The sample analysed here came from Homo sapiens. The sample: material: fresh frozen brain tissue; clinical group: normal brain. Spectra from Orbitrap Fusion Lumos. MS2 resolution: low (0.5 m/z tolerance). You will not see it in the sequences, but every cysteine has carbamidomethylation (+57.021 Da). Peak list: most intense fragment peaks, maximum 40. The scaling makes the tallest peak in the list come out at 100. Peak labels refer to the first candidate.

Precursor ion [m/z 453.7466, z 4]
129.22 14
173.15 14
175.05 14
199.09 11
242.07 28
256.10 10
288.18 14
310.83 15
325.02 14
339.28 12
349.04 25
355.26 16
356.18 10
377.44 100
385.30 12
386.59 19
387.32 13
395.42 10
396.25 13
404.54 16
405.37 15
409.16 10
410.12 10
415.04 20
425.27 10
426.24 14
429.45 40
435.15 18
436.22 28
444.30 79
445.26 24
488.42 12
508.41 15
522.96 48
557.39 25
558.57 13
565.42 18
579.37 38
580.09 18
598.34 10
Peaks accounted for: -
Best match: unknown